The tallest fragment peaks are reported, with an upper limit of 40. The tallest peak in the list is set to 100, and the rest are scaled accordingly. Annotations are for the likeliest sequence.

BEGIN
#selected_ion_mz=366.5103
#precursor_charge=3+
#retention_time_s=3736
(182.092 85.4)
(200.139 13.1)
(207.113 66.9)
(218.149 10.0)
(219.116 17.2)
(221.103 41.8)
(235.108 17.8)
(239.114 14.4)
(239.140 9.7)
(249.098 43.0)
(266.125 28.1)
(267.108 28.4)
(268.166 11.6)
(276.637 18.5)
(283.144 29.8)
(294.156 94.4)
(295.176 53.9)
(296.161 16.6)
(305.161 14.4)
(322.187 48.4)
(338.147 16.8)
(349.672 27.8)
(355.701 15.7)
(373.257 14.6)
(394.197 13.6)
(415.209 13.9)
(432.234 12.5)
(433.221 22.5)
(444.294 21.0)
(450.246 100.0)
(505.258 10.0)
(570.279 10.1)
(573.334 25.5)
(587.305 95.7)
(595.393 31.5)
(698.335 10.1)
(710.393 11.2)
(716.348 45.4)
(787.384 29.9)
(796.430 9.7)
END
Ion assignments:
| m/z | ion |
|---|---|
| 322.187 | y2 |
| 450.246 | y3 |
| 587.305 | y4 |
| 294.156 | y4++ |
| 716.348 | y5 |
| 787.384 | y6 |
| 394.197 | y6++ |
| 305.161 | y2-NH3 |
| 432.234 | y3-H2O |
| 433.221 | y3-NH3 |
| 570.279 | y4-NH3 |
| 698.335 | y5-H2O |
| 349.672 | y5-H2O++ |
| 283.144 | a2 |
| 207.113 | internal-YA-CO |
| 235.108 | internal-YA |
| 239.114 | internal-EH-CO |
| 249.098 | internal-EH-H2O |
| 266.125 | internal-HQ |
| 267.108 | internal-EH |
| 338.147 | internal-AEH |
Possible sequences: {"FYAEHQFR": "99%"}
Modified residues: none
Calculated monoisotopic mass: 1096.5090 Da
Mass error: +0.0 ppm
Share of listed intensity explained: 64%
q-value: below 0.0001
Protein: DNA polymerase III subunit gamma/tau (dnaZX, Q8KCT6)
Residues: 355-362
Species: Chlorobaculum tepidum
Measured neutral mass: 1096.509 Da

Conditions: Sample: Chlorobaculum tepidum TLS. Sample details: material: whole cell lysate; time: 20 hours post incubation. Protein cleavage by trypsin. Precursor fragmentation: HCD.